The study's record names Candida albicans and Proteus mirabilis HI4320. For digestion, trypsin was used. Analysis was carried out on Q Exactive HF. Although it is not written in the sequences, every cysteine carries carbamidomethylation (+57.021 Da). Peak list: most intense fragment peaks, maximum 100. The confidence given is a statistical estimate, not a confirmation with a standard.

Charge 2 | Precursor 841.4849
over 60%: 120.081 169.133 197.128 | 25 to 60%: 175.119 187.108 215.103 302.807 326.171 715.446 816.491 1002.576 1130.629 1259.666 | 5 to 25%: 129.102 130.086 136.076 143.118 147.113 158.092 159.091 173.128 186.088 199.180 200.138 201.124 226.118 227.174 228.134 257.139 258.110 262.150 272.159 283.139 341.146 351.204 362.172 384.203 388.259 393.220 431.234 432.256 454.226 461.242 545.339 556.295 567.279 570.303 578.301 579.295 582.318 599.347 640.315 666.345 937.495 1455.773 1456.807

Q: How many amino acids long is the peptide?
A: 15 residues in total.

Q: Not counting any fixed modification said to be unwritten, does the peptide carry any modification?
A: None.

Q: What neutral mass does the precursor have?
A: 1680.955 Da, found by subtracting 1.00728 from the m/z and multiplying the difference by 2.

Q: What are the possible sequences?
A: LLPVEQWTGIIAVSR
Estimated probability: 99%

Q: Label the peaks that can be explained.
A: 158.092 y1-NH3+ | 159.091 imm W | 175.119 y1+ | 199.180 a2+ | 227.174 b2+ | 262.150 y2+ | 272.159 int. TGI | 326.171 int. PVE | 432.256 y4+ | 454.226 int. PVEQ | 545.339 y5+ | 715.446 y7+ | 816.491 y8+ | 1002.576 y9+ | 1130.629 y10+ | 1259.666 y11+

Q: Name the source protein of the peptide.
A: Xanthine-guanine phosphoribosyltransferase (gpt, B4EUU7, Proteus mirabilis), residues 23 to 37.